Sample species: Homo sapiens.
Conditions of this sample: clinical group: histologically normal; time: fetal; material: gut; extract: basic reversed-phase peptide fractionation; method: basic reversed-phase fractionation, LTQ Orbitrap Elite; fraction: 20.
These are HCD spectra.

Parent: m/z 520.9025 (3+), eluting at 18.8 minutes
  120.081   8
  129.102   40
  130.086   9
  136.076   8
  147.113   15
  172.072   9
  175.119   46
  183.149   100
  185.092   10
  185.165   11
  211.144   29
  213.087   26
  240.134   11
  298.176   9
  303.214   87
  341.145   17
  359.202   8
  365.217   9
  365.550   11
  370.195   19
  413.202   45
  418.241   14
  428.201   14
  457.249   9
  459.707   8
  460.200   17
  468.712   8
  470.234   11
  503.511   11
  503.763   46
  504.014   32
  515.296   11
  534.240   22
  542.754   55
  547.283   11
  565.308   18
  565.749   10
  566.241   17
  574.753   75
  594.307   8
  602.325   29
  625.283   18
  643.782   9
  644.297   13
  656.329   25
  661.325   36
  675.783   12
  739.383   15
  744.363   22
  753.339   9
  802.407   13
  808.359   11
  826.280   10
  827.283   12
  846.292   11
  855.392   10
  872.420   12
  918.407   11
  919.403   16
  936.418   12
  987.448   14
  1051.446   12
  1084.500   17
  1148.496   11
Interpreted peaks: 183.149 = a2+ | 303.214 = y2+ | 574.753 = y9++ | 542.754 = y9-CH4SO++ | 175.119 = y1+ | 413.202 = b4+ | 661.325 = y5+ | 211.144 = b2+ | 213.087 = int. DP | 744.363 = y6-CH4SO+ | 625.283 = b6+ | 460.200 = y7-NH3++ | 566.241 = y9-NH3++ | 341.145 = int. PDQ | 1084.500 = y9-CH4SO+ | 418.241 = y3+ | 987.448 = y8-CH4SO+ | 644.297 = y5-NH3+ | 1051.446 = y8+ | 675.783 = y11++ | 936.418 = y7+ | 872.420 = y7-CH4SO+ | 808.359 = y6+ | 918.407 = y7-H2O+ | 1148.496 = y9+ | 547.283 = y4+ | 565.749 = y9-H2O++ | 185.092 = int. DP-CO | 753.339 = b7+ | 298.176 = b3+ | 643.782 = y11-CH4SO++ | 468.712 = y7++ | 459.707 = y7-H2O++
Best hit: PLSDPDQM(ox)NEDKR (0.99)
Modifications: oxidation on M8
Mass error: -1.9 ppm
Protein's organism: Homo sapiens
Precursor neutral mass: 1559.686 Da
Order not shown by the fragments: P1-L2